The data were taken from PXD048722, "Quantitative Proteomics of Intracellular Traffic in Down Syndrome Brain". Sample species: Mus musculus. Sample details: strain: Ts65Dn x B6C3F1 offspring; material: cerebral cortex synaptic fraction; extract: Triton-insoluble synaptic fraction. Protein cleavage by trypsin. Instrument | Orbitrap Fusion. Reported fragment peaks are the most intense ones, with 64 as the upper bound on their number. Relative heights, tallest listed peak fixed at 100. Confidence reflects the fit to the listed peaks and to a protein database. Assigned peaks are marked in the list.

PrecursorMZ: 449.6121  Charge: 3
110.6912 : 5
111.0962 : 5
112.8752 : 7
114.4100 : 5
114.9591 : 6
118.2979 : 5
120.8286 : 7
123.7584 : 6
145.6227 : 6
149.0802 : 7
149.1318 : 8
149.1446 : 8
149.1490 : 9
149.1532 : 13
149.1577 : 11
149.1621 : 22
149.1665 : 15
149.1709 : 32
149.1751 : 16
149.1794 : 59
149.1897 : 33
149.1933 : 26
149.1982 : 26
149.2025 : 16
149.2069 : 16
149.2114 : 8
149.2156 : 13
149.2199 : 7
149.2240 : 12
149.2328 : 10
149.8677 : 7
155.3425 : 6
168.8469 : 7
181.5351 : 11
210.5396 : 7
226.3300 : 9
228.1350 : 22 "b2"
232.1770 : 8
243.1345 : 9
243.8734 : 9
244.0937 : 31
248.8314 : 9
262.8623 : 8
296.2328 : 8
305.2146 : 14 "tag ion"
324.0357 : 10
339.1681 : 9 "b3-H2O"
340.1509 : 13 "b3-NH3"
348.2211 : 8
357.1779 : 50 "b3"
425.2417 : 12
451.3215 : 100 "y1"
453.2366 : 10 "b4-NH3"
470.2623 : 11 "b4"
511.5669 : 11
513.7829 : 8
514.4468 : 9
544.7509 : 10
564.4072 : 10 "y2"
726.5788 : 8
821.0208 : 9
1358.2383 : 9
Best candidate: LNELLEAIK[TMTpro]
Estimated confidence: near certain
Could also be: none found
Modifications: a TMTpro tag on K9 | Molecular formula: C55[13C]7H108N12[15N]2O18 | Precursor mass error: +0.2 ppm | Matched intensity: 27% | Backbone bonds with an ion: 5 of 8 | Species: Mus musculus | Measured neutral mass: 1345.814 Da